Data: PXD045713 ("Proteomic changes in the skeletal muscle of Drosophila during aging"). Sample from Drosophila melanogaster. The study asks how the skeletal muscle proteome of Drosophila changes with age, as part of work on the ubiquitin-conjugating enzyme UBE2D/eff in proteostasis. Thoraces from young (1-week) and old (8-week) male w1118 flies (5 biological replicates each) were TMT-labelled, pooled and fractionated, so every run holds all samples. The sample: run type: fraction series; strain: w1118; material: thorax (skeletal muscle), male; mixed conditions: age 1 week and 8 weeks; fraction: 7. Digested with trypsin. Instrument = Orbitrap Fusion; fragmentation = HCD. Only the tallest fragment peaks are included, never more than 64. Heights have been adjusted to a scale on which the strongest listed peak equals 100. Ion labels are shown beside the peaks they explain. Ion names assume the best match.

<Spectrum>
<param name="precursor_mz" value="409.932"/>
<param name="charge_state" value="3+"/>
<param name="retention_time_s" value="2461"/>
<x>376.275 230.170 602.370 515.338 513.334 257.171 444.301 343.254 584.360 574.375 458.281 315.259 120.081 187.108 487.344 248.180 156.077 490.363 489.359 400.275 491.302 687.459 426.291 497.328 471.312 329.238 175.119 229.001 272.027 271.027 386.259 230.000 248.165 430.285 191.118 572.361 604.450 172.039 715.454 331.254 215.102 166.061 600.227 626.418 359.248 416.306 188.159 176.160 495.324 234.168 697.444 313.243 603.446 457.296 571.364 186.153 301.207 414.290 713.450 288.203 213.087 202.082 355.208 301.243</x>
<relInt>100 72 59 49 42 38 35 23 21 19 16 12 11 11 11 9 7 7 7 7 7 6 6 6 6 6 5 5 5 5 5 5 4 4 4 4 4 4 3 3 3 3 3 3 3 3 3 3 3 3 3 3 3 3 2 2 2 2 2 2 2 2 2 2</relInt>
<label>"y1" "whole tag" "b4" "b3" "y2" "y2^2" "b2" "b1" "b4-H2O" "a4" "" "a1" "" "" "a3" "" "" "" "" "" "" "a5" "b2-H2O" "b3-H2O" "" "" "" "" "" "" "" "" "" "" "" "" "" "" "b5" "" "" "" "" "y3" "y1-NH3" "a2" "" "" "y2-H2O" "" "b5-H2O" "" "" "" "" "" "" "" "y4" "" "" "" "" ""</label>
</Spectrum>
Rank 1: [+229.1629]-LTASIHK[+229.1629]
Estimated confidence: 99%
Modifications: a TMT 6/10/11-plex tag on the N-terminus and a TMT 6/10/11-plex tag on K7
Share of listed intensity explained: 73%
Bonds covered: 6 of 6
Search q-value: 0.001
From protein: Protein HBS1 (HBS1, Q9W074)
Residues: 603-609
Order taken from the database: none